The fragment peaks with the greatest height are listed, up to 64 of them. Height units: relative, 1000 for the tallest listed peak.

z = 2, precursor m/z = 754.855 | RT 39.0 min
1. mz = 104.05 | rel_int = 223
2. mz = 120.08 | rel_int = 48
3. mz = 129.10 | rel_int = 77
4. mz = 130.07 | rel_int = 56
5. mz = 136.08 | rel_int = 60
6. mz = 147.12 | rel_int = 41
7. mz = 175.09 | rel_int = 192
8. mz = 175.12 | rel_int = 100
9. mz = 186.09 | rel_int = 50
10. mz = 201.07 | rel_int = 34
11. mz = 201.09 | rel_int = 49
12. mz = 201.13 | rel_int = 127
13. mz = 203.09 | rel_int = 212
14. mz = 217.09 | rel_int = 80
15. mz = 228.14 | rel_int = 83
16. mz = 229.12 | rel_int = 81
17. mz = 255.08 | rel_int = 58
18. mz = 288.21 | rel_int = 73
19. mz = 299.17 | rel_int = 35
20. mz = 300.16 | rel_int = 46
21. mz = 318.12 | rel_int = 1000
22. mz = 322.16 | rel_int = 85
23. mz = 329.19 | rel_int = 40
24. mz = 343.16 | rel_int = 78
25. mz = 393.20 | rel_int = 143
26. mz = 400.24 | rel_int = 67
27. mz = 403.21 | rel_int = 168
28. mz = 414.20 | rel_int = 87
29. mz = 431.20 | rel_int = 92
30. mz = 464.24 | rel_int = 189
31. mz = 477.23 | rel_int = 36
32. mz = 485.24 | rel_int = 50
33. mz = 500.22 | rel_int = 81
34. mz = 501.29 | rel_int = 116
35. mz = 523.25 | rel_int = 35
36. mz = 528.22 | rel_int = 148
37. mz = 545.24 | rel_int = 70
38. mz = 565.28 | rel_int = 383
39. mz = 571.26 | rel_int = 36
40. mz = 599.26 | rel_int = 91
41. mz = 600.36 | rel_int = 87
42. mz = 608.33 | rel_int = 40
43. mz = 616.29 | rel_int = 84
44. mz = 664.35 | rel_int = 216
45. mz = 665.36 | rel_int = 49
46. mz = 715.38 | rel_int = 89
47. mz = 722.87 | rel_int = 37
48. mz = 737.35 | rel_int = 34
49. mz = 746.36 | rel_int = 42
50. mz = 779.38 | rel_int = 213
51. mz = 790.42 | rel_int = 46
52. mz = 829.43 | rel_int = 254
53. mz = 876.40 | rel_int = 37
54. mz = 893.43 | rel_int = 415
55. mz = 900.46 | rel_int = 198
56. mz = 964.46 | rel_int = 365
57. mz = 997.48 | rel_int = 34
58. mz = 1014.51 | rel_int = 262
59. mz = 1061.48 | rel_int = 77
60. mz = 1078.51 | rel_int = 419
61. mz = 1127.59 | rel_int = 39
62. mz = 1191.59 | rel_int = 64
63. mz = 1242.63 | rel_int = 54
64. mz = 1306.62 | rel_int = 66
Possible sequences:
1. MADLNANDVTAAM[Oxidation]R, 99%
Matched intensity: 86% | Bond coverage: 12 of 13 | Organism: Leuconostoc gasicomitatum | Measured neutral mass: 1507.695 Da | Order not shown by the fragments: M1-A2
Fragment assignments: y1 at 175.12, y2 at 322.16, y3 at 393.20, y4 at 464.24, y5 at 565.28, y6 at 664.35, y7 at 779.38, y8 at 893.43, y9 at 964.46, y10 at 1078.51, y11 at 1191.59, y12 at 1306.62, b2 at 203.09, b3 at 318.12, b4 at 431.20, b5 at 545.24, b6 at 616.29, y4-64 at 400.24, y5-64 at 501.29, y6-64 at 600.36, y7-64 at 715.38, y8-64 at 829.43, y8-17 at 876.40, y9-64 at 900.46, y10-64 at 1014.51, y10-17 at 1061.48, y11-64 at 1127.59, y12-64 at 1242.63, b5-17 at 528.22, b6-17 at 599.26, a2 at 175.09, a4 at 403.21, int NA at 186.09, int VT at 201.13, int LN at 228.14, int DL at 229.12, int LNA at 299.17, int ADL at 300.16, int DLN at 343.16, int ADLN at 414.20, imm(M) at 104.05

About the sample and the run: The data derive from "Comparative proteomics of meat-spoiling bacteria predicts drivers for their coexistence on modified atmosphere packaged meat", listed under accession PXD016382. Conditions of this sample: material: bacterial cells; medium: meat simulation medium; time: exponential growth phase. The protease used was trypsin. MS2 spectra: HCD, acquired on Q Exactive HF-X.